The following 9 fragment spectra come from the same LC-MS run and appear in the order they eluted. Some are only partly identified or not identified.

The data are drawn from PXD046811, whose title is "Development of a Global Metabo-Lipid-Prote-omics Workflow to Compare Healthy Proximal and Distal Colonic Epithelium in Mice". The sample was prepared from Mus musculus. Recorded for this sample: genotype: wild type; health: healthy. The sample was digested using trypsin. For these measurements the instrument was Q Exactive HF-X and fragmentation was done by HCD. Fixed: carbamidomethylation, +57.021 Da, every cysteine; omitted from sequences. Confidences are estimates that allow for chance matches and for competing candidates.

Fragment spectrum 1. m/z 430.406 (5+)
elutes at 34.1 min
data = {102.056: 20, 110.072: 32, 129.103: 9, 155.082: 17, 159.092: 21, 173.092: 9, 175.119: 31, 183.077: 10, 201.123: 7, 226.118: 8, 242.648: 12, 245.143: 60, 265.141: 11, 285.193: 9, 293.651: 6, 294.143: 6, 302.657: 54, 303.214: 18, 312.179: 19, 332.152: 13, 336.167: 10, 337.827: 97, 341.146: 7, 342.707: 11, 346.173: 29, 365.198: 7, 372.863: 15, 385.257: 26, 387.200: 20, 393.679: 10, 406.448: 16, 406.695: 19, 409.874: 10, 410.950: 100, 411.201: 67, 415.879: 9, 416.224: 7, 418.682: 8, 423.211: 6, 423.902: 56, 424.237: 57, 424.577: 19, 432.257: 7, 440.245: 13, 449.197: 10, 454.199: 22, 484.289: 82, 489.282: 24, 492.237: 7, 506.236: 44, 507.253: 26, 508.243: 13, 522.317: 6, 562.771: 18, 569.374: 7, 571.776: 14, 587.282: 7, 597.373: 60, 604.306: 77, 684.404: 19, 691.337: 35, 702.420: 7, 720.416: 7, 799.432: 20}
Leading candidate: NKHPDEDAVESEEHEVKR (good)
Identified fragments: 175.119 [y1] | 303.214 [y2] | 507.253 [y8^2] | 571.776 [y9^2] | 418.682 [b7^2] | 454.199 [b8^2] | 385.257 [y3-NH3] | 562.771 [y9-H2O^2] | 226.118 [b2-NH3] | 102.056 [imm E] | 110.072 [imm H]

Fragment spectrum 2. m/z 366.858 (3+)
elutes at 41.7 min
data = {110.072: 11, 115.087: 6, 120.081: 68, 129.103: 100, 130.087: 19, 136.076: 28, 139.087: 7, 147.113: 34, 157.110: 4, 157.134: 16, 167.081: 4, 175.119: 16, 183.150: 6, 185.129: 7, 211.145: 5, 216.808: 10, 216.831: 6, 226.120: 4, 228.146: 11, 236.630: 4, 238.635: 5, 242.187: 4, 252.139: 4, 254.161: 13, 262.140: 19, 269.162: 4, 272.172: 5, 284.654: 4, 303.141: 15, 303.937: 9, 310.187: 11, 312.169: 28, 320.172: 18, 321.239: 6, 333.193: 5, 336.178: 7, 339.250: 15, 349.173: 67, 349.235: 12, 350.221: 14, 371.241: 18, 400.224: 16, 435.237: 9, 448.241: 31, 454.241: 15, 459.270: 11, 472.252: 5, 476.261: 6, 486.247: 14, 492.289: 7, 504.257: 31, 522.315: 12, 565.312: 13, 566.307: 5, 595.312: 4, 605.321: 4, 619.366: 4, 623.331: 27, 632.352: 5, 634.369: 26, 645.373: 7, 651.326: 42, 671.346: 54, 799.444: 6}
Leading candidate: YRPSFVSDK (firm)
Identified fragments: 147.113 [y1] | 262.140 [y2] | 349.173 [y3] | 448.241 [y4] | 595.312 [y5] | 320.172 [b2] | 504.257 [b4] | 651.326 [b5] | 129.103 [y1-H2O] | 130.087 [y1-NH3] | 486.247 [b4-H2O] | 476.261 [a4] | 623.331 [a5] | 120.081 [imm F] | 136.076 [imm Y]

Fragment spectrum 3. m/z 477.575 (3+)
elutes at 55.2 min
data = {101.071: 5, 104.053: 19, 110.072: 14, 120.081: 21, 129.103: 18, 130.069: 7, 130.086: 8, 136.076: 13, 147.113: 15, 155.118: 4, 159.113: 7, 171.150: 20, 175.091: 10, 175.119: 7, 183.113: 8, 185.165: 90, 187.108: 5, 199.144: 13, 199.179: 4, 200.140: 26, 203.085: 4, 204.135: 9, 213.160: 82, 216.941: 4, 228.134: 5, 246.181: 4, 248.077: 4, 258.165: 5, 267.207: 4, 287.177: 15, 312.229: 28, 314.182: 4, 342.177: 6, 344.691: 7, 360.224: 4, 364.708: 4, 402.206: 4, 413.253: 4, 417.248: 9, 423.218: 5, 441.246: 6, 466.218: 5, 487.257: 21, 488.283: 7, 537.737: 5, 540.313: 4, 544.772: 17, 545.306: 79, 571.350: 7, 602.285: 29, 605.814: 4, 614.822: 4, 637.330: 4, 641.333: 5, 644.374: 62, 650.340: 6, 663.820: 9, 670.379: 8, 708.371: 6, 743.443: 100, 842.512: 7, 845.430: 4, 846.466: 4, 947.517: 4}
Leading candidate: MASGHTFQPDLVK (good)
Identified fragments: 147.113 [y1] | 246.181 [y2] | 571.350 [y5] | 846.466 [y7] | 947.517 [y8] | 614.822 [y11^2] | 650.340 [y12^2] | 203.085 [b2] | 129.103 [y1-H2O] | 130.086 [y1-NH3] | 605.814 [y11-H2O^2] | 641.333 [y12-H2O^2] | 175.091 [a2] | 101.071 [imm Q] | 104.053 [imm M] | 110.072 [imm H] | 120.081 [imm F]
Further peaks fit a co-eluting peptide: LVVVGAGGVGK [z=2] - 204.135 [y2] | 213.160 [b2] | 312.229 [b3] | 360.224 [y4] | 417.248 [y5] | 488.283 [y6] | 545.306 [y7] | 644.374 [y8] | 743.443 [y9] | 842.512 [y10]

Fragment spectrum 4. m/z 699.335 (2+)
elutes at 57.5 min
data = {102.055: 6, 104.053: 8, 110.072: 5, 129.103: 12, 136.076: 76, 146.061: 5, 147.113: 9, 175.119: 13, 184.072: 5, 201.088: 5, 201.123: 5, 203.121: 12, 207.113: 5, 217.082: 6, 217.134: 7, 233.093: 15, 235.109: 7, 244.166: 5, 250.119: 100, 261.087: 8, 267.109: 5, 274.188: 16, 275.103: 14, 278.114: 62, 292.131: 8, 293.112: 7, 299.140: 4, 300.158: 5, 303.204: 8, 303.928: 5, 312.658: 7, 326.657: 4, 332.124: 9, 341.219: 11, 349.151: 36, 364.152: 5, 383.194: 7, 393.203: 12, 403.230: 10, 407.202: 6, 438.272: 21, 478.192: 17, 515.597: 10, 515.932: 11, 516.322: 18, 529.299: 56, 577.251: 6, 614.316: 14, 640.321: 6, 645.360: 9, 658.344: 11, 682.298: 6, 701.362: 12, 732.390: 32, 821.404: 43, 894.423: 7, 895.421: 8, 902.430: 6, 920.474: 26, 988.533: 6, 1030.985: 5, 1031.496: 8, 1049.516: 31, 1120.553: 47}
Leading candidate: NYAEVYEPEGVK (firm)
Identified fragments: 147.113 [y1] | 303.204 [y3] | 529.299 [y5] | 658.344 [y6] | 821.404 [y7] | 920.474 [y8] | 1049.516 [y9] | 1120.553 [y10] | 278.114 [b2] | 349.151 [b3] | 478.192 [b4] | 129.103 [y1-H2O] | 1031.496 [y9-H2O] | 261.087 [b2-NH3] | 332.124 [b3-NH3] | 250.119 [a2] | 201.088 [internal AE] | 207.113 [internal YA-CO] | 235.109 [internal YA] | 275.103 [internal YE-H2O] | 293.112 [internal YE] | 300.158 [internal AEV] | 364.152 [internal YAE] | 383.194 [internal PEGV] | 102.055 [imm E] | 136.076 [imm Y]

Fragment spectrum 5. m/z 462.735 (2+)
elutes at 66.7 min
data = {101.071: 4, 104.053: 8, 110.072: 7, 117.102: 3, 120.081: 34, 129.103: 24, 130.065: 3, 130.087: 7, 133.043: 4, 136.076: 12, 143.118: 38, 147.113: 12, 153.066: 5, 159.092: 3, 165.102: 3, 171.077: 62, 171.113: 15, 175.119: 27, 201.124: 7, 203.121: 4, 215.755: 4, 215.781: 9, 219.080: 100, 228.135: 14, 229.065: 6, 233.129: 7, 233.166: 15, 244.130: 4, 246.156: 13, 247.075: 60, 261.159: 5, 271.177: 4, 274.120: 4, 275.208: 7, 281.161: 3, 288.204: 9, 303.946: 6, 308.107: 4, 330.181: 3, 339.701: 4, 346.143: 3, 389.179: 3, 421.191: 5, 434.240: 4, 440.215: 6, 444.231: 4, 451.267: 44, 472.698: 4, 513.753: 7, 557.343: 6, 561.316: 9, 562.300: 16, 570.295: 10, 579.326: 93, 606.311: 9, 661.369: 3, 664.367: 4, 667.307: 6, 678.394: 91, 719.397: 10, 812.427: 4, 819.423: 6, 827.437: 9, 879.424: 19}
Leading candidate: DMVQYLR (firm)
Identified fragments: 175.119 [y1] | 288.204 [y2] | 451.267 [y3] | 579.326 [y4] | 678.394 [y5] | 339.701 [y5^2] | 247.075 [b2] | 346.143 [b3] | 271.177 [y2-NH3] | 434.240 [y3-NH3] | 561.316 [y4-H2O] | 562.300 [y4-NH3] | 661.369 [y5-NH3] | 229.065 [b2-H2O] | 219.080 [a2] | 228.135 [internal VQ] | 101.071 [imm Q] | 104.053 [imm M] | 136.076 [imm Y]

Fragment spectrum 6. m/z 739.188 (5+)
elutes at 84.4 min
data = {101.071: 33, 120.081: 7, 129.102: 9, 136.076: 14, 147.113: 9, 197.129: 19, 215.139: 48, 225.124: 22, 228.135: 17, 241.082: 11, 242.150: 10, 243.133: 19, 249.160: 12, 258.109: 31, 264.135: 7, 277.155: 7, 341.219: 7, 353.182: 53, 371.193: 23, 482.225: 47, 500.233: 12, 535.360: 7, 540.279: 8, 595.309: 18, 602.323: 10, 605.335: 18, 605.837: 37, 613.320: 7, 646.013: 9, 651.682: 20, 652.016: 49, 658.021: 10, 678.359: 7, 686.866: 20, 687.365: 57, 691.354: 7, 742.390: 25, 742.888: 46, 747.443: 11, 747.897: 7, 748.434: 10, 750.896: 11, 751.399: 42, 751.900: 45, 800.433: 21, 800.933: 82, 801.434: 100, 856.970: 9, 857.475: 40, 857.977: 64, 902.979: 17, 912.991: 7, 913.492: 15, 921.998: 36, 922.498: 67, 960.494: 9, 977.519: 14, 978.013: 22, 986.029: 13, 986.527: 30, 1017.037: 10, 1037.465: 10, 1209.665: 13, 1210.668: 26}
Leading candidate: LYLVRPEQAAACSTVLDPNVLVTCNKPHQEIR (tentative)
Identified fragments: 691.354 [y11^2] | 747.897 [y12^2] | 902.979 [y15^2] | 602.323 [y15^3] | 960.494 [y16^2] | 1017.037 [y17^2] | 678.359 [y17^3] | 277.155 [b2] | 249.160 [a2] | 101.071 [imm Q] | 136.076 [imm Y]

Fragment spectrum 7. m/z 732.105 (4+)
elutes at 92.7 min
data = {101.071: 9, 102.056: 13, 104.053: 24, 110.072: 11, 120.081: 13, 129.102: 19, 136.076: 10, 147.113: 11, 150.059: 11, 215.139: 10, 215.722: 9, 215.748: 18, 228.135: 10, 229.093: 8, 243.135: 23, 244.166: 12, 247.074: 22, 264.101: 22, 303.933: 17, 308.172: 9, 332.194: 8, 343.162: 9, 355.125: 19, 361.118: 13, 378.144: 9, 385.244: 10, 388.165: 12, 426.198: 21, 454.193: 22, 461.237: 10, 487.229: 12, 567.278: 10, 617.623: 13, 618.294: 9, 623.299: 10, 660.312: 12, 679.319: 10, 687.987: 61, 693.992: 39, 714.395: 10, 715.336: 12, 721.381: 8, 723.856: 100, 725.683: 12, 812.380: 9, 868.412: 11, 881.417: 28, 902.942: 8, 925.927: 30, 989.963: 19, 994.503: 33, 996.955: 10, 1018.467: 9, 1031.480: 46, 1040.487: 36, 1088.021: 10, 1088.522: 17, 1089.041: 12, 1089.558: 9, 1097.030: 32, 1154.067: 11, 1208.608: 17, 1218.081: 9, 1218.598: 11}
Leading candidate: VAHAKEENLSMHQM[Oxidation]LDQTLLELNNM (tentative) / VAHAKEENLSM[Oxidation]HQMLDQTLLELNNM (tentative)
The site of the modification is ambiguous.
Identified fragments, taking the likeliest candidate: 150.059 [y1] | 264.101 [y2] | 378.144 [y3] | 308.172 [b3] | 868.412 [b15^2] | 925.927 [b16^2] | 617.623 [b16^3] | 989.963 [b17^2] | 660.312 [b17^3] | 1040.487 [b18^2] | 693.992 [b18^3] | 1097.030 [b19^2] | 1218.081 [b21^2] | 812.380 [b21^3] | 247.074 [y2-NH3] | 361.118 [y3-NH3] | 715.336 [y6-H2O] | 1031.480 [b18-H2O^2] | 1088.021 [b19-H2O^2] | 1088.522 [b19-NH3^2] | 101.071 [imm Q] | 102.056 [imm E] | 104.053 [imm M] | 110.072 [imm H]
Further peaks fit a co-eluting peptide: QQDVLCFLEANK [z=2] - 147.113 [y1] | 332.194 [y3] | 461.237 [y4] | 881.417 [y7] | 994.503 [y8]

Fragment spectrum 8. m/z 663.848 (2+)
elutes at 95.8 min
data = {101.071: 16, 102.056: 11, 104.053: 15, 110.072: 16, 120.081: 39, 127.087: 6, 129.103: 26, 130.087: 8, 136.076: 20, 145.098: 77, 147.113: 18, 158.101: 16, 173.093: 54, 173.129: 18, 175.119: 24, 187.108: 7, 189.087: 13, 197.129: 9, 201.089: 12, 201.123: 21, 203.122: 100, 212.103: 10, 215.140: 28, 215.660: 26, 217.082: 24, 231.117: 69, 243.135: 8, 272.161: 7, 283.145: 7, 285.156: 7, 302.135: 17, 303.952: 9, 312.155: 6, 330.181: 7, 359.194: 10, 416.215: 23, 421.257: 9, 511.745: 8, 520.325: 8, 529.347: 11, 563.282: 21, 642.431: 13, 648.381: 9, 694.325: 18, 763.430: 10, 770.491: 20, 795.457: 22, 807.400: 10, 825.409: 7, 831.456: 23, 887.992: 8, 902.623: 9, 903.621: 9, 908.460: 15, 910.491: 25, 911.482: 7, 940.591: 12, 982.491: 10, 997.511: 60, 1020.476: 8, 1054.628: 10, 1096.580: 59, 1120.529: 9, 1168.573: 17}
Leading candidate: MVVSDFQVFVR (firm)
Identified fragments: 175.119 [y1] | 421.257 [y3] | 520.325 [y4] | 648.381 [y5] | 795.457 [y6] | 910.491 [y7] | 997.511 [y8] | 1096.580 [y9] | 231.117 [b2] | 203.122 [a2] | 101.071 [imm Q] | 104.053 [imm M] | 120.081 [imm F]
Further peaks fit a co-eluting peptide: TAELSLDQFHDKTPYTIMFGPDK [z=4] - 147.113 [y1] | 173.093 [b2] | 302.135 [b3] | 359.194 [y3] | 416.215 [y4] | 563.282 [y5] | 694.325 [y6] | 908.460 [y8] | 1168.573 [y10]

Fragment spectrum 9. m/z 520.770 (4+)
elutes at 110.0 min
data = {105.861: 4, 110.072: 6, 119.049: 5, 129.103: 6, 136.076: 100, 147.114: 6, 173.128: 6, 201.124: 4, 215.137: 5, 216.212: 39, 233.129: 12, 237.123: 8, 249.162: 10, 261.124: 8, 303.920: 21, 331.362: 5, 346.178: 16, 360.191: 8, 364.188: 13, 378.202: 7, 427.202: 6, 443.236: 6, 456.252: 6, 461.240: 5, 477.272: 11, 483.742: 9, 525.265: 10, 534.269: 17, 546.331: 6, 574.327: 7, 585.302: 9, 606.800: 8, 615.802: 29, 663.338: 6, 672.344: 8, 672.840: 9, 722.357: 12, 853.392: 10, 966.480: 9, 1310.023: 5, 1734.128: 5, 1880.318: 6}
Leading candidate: YSLLPYLYTLMHEAHTK (firm)
Identified fragments: 147.114 [y1] | 456.252 [y4] | 585.302 [y5] | 722.357 [y6] | 853.392 [y7] | 427.202 [y7^2] | 966.480 [y8] | 483.742 [y8^2] | 534.269 [y9^2] | 615.802 [y10^2] | 672.344 [y11^2] | 364.188 [b3] | 477.272 [b4] | 574.327 [b5] | 129.103 [y1-H2O] | 525.265 [y9-H2O^2] | 606.800 [y10-H2O^2] | 663.338 [y11-H2O^2] | 346.178 [b3-H2O] | 546.331 [a5] | 173.128 [internal SL-CO] | 201.124 [internal SL] | 233.129 [internal PY-CO] | 261.124 [internal PY] | 360.191 [internal LYT-H2O] | 378.202 [internal LYT] | 110.072 [imm H] | 136.076 [imm Y] | 672.840 [y11^2 iso1]